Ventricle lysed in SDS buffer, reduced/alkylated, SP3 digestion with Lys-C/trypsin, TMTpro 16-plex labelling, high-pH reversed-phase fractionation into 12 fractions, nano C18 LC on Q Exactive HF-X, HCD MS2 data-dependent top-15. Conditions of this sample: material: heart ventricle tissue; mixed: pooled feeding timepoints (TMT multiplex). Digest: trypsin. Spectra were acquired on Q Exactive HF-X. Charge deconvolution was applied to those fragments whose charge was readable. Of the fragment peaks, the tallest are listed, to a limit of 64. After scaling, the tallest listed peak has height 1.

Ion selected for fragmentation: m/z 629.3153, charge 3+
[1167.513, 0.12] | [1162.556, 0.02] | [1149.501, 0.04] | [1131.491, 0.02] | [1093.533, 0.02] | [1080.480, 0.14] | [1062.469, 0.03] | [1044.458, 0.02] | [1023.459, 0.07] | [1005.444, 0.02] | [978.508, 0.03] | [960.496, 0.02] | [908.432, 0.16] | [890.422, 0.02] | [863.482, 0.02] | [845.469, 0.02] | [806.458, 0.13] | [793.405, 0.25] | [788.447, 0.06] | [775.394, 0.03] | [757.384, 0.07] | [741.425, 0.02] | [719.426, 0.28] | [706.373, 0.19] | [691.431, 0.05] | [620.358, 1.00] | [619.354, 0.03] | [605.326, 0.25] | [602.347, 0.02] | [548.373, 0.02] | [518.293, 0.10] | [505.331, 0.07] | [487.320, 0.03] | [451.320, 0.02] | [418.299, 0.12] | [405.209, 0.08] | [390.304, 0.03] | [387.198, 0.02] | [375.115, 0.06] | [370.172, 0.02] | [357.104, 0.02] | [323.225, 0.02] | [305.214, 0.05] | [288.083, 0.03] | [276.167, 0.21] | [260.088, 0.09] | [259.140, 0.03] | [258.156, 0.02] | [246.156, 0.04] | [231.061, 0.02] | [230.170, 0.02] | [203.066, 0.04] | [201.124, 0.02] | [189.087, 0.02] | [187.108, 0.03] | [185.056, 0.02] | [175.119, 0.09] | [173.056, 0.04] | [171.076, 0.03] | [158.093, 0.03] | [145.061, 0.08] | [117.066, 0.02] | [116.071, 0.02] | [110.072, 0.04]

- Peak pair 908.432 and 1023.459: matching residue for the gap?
  Delta = 115.027; match: aspartate (D) (residue mass 115.027).

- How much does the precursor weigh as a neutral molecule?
  1884.924 Da, found by subtracting 1.00728 from the m/z and multiplying the difference by 3.

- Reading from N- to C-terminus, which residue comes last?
  Arginine (R).

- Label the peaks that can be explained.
  175.119 y1
276.167 y2
405.209 y3
518.293 y4
605.326 y5
706.373 y6
793.405 y7
908.432 y8
1023.459 y9
1080.480 y10
1167.513 y11
418.299 b1
505.331 b2
620.358 b3
719.426 b4
806.458 b5
863.482 b6
978.508 b7
1093.533 b8
158.093 y1-NH3
258.156 y2-H2O
259.140 y2-NH3
387.198 y3-H2O
775.394 y7-H2O
890.422 y8-H2O
1005.444 y9-H2O
1062.469 y10-H2O
1149.501 y11-H2O
487.320 b2-H2O
602.347 b3-H2O
788.447 b5-H2O
845.469 b6-H2O
960.496 b7-H2O
1162.556 b9-H2O
390.304 a1
691.431 a4
117.066 internal-SG-CO
145.061 internal-SG
171.076 internal-ST-H2O
173.056 internal-GD
185.056 internal-SD-H2O
187.108 internal-VS
189.087 internal-ST
201.124 internal-SL
203.066 internal-SD
231.061 internal-DD
260.088 internal-SGD
288.083 internal-GDD
375.115 internal-SGDD
305.214 cleaved tag

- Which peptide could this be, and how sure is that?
    [TMTpro]-LSDVSGDDSTSLETR	confident

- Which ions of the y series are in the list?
  y1, y2, y3, y4, y5, y6, y7, y8, y9, y10 and y11.